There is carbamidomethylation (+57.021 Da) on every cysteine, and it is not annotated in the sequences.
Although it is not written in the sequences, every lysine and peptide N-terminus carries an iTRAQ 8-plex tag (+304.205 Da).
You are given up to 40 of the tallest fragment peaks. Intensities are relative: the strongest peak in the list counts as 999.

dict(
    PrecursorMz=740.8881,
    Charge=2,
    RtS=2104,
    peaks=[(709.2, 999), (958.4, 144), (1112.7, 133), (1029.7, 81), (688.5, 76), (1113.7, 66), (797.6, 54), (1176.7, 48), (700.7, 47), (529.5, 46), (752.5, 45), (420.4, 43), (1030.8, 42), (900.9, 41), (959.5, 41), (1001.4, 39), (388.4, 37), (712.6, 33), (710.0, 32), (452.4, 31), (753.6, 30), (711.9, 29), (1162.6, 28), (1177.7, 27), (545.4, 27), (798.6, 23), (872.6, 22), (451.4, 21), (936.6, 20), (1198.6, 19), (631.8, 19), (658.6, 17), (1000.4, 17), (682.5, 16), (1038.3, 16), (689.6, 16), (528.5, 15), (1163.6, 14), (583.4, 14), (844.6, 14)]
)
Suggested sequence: M[Oxidation]ANDAILQER, probability 0.90
PTMs: oxidation on M1; Elemental formula: C54[13C]7H105N18[15N]O21S; Calculated mass: 1479.7658 Da; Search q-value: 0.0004; Residues whose order the peaks leave open: N3-D4, A5-I6, L7-R10
Ions assigned: 545.4 is y4, 958.4 is y8, 1029.7 is y9, 452.4 is b1, 752.5 is b4, 936.6 is b6, 712.6 is y6-17, 959.5 is y8 M+1, 1030.8 is y9 M+1

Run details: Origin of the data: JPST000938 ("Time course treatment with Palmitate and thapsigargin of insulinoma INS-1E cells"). The sample was sourced from Rattus rattus. The sample: material: INS-1E insulinoma cells; strain: INS-1E. Digestion protease: trypsin. Instrument and fragmentation method: LTQ Orbitrap Velos, CID. Fragment tolerance: 0.5 m/z.